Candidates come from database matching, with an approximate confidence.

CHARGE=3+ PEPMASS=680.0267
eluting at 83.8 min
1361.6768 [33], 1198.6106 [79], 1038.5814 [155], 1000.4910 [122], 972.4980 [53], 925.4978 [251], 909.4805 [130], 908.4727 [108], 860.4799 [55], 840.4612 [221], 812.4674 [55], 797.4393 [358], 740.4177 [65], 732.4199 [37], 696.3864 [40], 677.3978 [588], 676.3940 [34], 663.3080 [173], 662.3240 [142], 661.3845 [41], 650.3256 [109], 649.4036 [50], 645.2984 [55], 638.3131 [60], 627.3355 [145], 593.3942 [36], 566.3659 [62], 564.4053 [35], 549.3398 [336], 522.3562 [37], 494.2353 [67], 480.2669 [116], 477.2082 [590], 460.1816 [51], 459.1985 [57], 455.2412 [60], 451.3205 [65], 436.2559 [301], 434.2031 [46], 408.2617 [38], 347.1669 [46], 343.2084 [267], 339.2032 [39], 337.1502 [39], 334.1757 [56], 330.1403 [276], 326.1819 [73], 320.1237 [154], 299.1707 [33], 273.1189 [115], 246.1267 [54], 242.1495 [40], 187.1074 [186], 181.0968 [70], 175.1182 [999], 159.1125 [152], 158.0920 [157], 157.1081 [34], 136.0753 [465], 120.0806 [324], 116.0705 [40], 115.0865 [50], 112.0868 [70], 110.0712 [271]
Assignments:
mz,ion
175.1182,y1
343.2084,y3
480.2669,y4
627.3355,y5
740.4177,y6
797.4393,y7
925.4978,y8
1038.5814,y9
1198.6106,y10
1361.6768,y11
436.2559,b1
549.3398,b2
677.3978,b3
840.4612,b4
1000.4910,b5
157.1081,y1-H2O
158.0920,y1-NH3
326.1819,y3-NH3
908.4727,y8-NH3
408.2617,a1
649.4036,a3
812.4674,a4
972.4980,a5
242.1495,internal-LQ
299.1707,internal-LQG
455.2412,internal-GLFH
459.1985,internal-C(+57.02)LQG
110.0712,immonium H
112.0868,immonium R-NH3
120.0806,immonium F
136.0753,immonium Y
Best match: (+304.21)-MLQYC(+57.02)LQGLFHPAR [very high]
Chemical formula: C86[13C]7H145N23[15N]2O22S2 | Precursor mass error: -1.5 ppm | Backbone bonds with an ion: 12 of 13 | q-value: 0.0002 | Protein match: Splicing factor 3B subunit 1 (SF3B1, O75533) | Organism: Homo sapiens | Order not fixed by the main ion series: P12-A13

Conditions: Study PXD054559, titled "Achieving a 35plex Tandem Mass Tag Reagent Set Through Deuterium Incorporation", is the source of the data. Species sampled: Homo sapiens. The sample was digested using trypsin. The experiment used HCD for fragmentation.